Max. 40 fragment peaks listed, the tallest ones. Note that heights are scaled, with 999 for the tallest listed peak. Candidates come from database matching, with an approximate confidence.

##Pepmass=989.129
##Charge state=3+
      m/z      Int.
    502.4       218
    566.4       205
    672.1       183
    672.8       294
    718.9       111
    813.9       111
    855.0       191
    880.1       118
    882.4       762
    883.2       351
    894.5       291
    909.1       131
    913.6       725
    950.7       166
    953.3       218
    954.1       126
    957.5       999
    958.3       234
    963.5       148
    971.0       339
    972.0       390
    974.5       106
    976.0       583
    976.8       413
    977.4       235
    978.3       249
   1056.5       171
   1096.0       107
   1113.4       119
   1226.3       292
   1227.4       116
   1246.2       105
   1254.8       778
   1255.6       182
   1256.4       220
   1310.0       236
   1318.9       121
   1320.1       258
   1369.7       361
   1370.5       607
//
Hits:
1. VQTEGPENC[Carbamidomethyl]PPEGNLPDAGPPSPAEHLR: 90%
PTMs: carbamidomethylation on C9
Calculated monoisotopic mass: 2964.3672 Da
Explained intensity: 34%
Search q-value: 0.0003
Protein match: L-ascorbate peroxidase (KP509_13G046100, A0A8T2THA0)
Residues the ladder does not order: V1-Q2, P6-N8, P10-D17, P20-R28
Marked peaks:
- 502.4: y9^2
- 566.4: y11^2
- 880.1: y25^3
- 909.1: b17-H2O^2
- 913.6: y26^3
- 953.3: b18^2
- 976.0: y19^2
- 1056.5: y20^2
- 1226.3: y23^2
- 1254.8: y24^2
- 1318.9: y25^2
- 1369.7: y26^2

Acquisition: This one is from Ceratopteris richardii. Peptides were produced with trypsin as the protease. Acquired on Orbitrap Fusion. Fragments were measured at unit resolution, so match them within 0.5 m/z.